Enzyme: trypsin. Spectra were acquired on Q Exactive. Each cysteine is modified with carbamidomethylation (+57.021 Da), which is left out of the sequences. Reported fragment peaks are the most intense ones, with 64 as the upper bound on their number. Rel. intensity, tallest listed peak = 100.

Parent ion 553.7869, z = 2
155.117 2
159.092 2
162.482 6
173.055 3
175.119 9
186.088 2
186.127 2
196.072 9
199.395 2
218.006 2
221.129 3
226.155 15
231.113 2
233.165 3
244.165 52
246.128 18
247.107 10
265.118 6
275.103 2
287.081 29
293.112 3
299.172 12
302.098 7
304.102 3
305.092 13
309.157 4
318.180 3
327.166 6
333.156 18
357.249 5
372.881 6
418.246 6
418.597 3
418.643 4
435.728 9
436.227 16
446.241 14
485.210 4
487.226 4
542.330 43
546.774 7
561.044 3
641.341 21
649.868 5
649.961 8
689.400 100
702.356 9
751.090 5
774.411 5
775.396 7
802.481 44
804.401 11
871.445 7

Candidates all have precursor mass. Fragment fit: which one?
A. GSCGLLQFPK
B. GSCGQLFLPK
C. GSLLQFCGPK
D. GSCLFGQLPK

Option D, GSCLFGQLPK. Match counts for b and y ions: 3 for A, 4 for B, 1 for C and 6 for D.

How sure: 0.99
Fragment annotation: 186.088: internal GQ | 226.155: y2-H2O | 244.165: y2 | 287.081: b3-H2O | 299.172: internal GQL | 305.092: b3 | 318.180: internal LFG | 333.156: internal FGQ | 357.249: y3 | 446.241: internal LFGQ | 542.330: y5 | 689.400: y6 | 802.481: y7